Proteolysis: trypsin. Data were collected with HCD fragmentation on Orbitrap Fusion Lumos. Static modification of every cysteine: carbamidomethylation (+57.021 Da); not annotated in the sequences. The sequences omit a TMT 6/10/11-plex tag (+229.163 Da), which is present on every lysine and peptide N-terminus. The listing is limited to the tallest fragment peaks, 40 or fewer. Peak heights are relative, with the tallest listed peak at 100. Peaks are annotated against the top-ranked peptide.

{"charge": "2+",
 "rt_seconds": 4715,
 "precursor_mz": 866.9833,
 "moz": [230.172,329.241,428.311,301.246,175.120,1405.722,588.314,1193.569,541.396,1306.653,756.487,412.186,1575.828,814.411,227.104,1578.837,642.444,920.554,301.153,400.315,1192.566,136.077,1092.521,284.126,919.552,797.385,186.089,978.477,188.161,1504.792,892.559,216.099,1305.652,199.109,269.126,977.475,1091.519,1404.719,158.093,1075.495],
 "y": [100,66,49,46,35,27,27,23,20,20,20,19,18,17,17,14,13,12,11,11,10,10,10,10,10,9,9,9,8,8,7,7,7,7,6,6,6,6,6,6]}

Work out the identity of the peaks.
175.120 is y(1); 588.314 is y(5); 814.411 is y(7); 977.475 is y(8); 1091.519 is y(9); 1192.566 is y(10); 1305.652 is y(11); 1404.719 is y(12); 329.241 is b(1); 428.311 is b(2); 541.396 is b(3); 642.444 is b(4); 756.487 is b(5); 919.552 is b(6); 158.093 is y(1)-NH3; 797.385 is y(7)-NH3; 301.246 is a(1); 400.315 is a(2); 186.089 is GQ internal; 199.109 is PE-CO internal; 216.099 is TN internal; 227.104 is PE internal; 284.126 is PEG internal; 412.186 is PEGQ internal; 136.077 is immonium Y; 230.172 is intact tag

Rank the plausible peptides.
1. VVITNYPEGQVER (99%)

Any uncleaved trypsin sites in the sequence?
No.